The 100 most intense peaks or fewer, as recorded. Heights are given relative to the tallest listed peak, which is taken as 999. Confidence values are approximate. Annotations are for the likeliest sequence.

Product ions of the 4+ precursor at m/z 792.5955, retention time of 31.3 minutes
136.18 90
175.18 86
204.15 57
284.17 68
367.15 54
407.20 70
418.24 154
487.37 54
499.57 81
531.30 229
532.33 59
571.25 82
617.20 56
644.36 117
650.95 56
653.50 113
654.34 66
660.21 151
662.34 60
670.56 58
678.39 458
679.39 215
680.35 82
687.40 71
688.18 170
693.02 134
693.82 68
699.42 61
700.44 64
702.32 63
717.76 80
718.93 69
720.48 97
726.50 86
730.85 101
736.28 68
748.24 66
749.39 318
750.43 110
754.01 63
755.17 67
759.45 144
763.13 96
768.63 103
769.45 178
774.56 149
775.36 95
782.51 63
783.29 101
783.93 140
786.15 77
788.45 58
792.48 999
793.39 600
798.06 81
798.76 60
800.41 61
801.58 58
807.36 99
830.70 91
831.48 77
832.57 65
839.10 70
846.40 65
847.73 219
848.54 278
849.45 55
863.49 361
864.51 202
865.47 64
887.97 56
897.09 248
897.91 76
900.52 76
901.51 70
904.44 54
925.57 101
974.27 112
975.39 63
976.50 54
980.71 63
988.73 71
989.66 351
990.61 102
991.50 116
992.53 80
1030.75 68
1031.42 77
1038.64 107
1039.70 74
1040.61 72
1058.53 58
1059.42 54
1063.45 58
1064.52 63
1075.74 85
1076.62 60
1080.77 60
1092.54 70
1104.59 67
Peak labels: 175.18 y(1), 418.24 y(3), 531.30 y(4), 532.33 y(4)+i, 644.36 b(6), 662.34 b(12)-H3PO4(2+), 678.39 y(5), 679.39 y(5)+i, 749.39 y(6), 750.43 y(6)+i, 846.40 y(7)-NH3, 863.49 y(7), 864.51 y(7)+i, 897.09 b(15)(2+), 989.66 b(18)-H3PO4(2+), 991.50 y(8), 992.53 y(8)+i, 1038.64 b(18)(2+), 1092.54 y(9)
Suggested sequence: GERGEDSS[+79.9663]EEKHLEEPGETQNAFLNER
Confidence: weak, 55%
Other candidates: GERGEDS[+79.9663]SEEKHLEEPGETQNAFLNER - weak, 40%
Too few site-determining ions to place the modification firmly.

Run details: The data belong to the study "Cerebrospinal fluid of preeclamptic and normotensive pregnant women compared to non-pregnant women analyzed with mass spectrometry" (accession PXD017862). Species: Homo sapiens. Conditions of this sample: material: cerebrospinal fluid. The proteins had been digested by trypsin. Peptides were fragmented with HCD and the spectra were recorded on Orbitrap Fusion Lumos. The fragment scans are low resolution (about ±0.5 m/z).